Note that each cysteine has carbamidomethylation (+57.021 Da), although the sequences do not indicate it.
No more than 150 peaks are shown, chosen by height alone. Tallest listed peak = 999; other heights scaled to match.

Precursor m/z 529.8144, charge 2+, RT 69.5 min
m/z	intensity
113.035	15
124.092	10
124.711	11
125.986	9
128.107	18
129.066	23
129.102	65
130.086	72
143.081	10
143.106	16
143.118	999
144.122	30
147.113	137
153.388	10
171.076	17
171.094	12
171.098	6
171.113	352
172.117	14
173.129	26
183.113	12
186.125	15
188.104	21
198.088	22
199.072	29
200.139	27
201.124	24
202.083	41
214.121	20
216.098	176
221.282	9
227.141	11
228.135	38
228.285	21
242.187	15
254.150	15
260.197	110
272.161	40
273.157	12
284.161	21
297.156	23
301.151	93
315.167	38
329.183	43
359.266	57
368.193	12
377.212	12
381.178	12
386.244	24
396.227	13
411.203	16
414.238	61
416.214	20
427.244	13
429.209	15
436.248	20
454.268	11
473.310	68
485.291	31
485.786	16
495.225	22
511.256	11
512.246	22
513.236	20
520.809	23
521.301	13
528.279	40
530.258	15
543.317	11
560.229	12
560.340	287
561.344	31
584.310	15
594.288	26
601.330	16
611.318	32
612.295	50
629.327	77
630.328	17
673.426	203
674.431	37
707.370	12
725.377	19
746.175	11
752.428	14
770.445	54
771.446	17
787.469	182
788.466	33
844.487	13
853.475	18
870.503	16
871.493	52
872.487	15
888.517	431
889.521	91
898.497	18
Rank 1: AVTNLSNVLK
P(correct): 0.99
Could also be: none
Chemical formula: C46H83N13O15 | Calculated mass: 1057.6132 Da | Precursor error: +1.0 ppm | Matched intensity: 83% | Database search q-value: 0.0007 | Precursor neutral mass: 1057.614 Da | Order taken from the database: A1-V2
Explained peaks: y_1-H2O 129.102; y_1-NH3 130.086; a_2 143.118; a_2 isotope 144.122; y_1 147.113; b_2 171.113; b_2 isotope 172.117; internal VT-CO 173.129; internal VT-H2O 183.113; internal NV-CO 186.125; internal TN-CO 188.104; internal TN-H2O 198.088; internal NL-CO 200.139; internal VT 201.124; internal SN 202.083; internal NV 214.121; internal TN 216.098; internal NL 228.135; y_2-H2O 242.187; b_3-H2O 254.150; y_2 260.197; b_3 272.161; internal VTN-H2O 297.156; internal SNV 301.151; internal VTN 315.167; internal TNL 329.183; y_3 359.266; b_4-H2O 368.193; internal LSNV 414.238; internal TNLS 416.214; internal NLSN 429.209; y_8-NH3^2 436.248; y_4 473.310; y_9-H2O^2 485.291; y_9-NH3^2 485.786; precursor-H2O^2 520.809; precursor-NH3^2 521.301; y_5-NH3 543.317; y_5 560.340; y_5 isotope 561.344; y_6 673.426; y_6 isotope 674.431; y_7-NH3 770.445; y_7-NH3 isotope 771.446; y_7 787.469; y_7 isotope 788.466; y_8-H2O 870.503; y_8-NH3 871.493; y_8 888.517; y_8 isotope 889.521

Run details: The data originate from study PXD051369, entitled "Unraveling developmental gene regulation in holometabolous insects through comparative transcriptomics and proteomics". Taxonomy: Bombyx mori. Sample conditions: material: whole animal; time: pupa, day 3 post-pupation; stage: pupa. Digestion enzyme: trypsin. Precursors were fragmented using HCD; instrument: Orbitrap Exploris 480.